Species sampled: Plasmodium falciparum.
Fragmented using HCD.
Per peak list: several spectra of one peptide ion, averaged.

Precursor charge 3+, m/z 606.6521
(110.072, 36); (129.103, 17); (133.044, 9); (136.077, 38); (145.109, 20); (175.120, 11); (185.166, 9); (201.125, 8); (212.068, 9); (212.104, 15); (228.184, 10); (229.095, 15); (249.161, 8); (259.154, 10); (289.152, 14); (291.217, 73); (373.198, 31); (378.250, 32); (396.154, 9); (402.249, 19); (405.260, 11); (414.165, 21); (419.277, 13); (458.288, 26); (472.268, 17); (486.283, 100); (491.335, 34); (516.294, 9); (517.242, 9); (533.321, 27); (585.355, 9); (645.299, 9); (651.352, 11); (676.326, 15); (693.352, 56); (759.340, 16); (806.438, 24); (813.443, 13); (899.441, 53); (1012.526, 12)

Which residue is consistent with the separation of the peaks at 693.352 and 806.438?
Gap: 113.086 | Match: leucine or isoleucine (L/I) | Residue mass: 113.084

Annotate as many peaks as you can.
imm. C(cam) = 133.044, intact tag = 145.109, internal-PN = 212.104, b1 = 259.154, y1 = 291.217, b2 = 373.198, y2-NH3 = 402.249, internal-PNSD = 414.165, y2 = 419.277, a3 = 458.288, b3 = 486.283, y3-NH3 = 516.294, y3 = 533.321, y4-NH3 = 676.326, y4 = 693.352, y5 = 806.438, b7 = 899.441, b8 = 1012.526

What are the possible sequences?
{"[+144.1021]-NNLPNSDIIC[+57.0215]NQK[+144.1021]": 0.99}

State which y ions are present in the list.
y1, y2, y3, y4 and y5.

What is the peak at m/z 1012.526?
It is b8 at m/z 1012.526: the first 8 residues (NNLPNSDI), charge 1+.